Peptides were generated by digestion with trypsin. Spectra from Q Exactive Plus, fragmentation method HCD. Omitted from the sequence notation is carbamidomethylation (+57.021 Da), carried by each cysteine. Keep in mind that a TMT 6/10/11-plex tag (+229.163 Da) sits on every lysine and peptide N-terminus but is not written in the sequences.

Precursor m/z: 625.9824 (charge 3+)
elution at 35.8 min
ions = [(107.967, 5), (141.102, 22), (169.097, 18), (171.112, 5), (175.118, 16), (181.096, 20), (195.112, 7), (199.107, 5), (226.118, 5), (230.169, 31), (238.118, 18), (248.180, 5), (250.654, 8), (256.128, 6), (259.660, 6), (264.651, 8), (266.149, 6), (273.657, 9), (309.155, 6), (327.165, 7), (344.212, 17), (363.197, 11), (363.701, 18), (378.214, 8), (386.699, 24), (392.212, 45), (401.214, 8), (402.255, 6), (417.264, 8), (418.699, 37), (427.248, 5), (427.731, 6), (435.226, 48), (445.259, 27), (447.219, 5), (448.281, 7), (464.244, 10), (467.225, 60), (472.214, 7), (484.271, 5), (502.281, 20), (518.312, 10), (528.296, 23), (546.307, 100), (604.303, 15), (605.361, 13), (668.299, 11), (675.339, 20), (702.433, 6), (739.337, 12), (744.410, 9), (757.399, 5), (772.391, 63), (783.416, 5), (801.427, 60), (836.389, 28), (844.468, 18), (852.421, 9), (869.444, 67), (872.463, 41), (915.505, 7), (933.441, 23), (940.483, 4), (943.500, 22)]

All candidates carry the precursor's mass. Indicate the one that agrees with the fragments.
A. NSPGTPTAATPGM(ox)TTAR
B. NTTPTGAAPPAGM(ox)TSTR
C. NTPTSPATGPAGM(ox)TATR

(B)

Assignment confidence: secure, 99%
Peak annotations:
141.10	internal AP-CO
169.10	internal AP
171.11	internal TP-CO
175.12	y1
181.10	internal TP-H2O
195.11	internal PP
199.11	internal TP
226.12	internal PAG
230.17	tag ion
238.12	internal PTG-H2O
256.13	internal PTG
266.15	internal APP
327.17	internal PTGA
344.21	b1
363.20	y3
386.70	y8-CH4SO(2+)
417.26	a2
418.70	y8(2+)
427.25	b2-H2O
435.23	y9-CH4SO(2+)
445.26	b2
447.22	y4-NH3
464.24	y4
467.23	y9(2+)
518.31	a3
528.30	b3-H2O
546.31	b3
604.30	y6-CH4SO
668.30	y6
675.34	y7-CH4SO
739.34	y7
744.41	b5
772.39	y8-CH4SO
783.42	b6-H2O
801.43	b6
836.39	y8
844.47	a7
869.44	y9-CH4SO
872.46	b7
915.51	a8
933.44	y9
940.48	y10-CH4SO
943.50	b8